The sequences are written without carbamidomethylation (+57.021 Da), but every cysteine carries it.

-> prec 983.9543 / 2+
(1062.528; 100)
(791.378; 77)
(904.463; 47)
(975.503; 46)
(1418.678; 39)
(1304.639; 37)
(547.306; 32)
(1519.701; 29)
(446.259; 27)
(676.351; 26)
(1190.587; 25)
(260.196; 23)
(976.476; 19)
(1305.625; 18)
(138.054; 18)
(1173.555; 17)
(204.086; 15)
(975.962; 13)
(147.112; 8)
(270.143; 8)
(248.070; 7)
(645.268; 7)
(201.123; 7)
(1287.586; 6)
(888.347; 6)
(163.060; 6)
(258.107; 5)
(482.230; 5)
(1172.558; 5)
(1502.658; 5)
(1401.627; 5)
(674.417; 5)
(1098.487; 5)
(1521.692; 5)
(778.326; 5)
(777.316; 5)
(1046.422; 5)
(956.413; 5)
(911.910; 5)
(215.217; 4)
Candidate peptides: {"ISSCTNNQSAIDETGELK": "99%"}
Chemical formula: C78H131N23O34S; Monoisotopic mass: 1965.8949 Da; Precursor mass error: -0.5 ppm; Explained intensity: 81%; Cleavages seen: 14 of 17; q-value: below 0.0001; From protein: Elongator complex protein 2 (A0A7M7IT67); Residues: 251-268; Organism: Nasonia vitripennis; Measured neutral mass: 1965.894 Da; Order not fixed by the main ion series: I1-S2, S3-C4, G15-E16
Fragment matches:
147.112 → y1
260.196 → y2
446.259 → y4
547.306 → y5
676.351 → y6
791.378 → y7
904.463 → y8
975.503 → y9
1062.528 → y10
1190.587 → y11
1304.639 → y12
1418.678 → y13
1519.701 → y14
201.123 → b2
777.316 → b7
1173.555 → y11-17
1287.586 → y12-17
1401.627 → y13-17
270.143 → b3-18
645.268 → b6-18
888.347 → b8-17
1046.422 → b10-17
248.070 → int. SC
778.326 → b7 13C

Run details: Sampled organism(s): Nasonia vitripennis. Proteins were proteolysed with trypsin. Mass spectrometer: Q Exactive HF.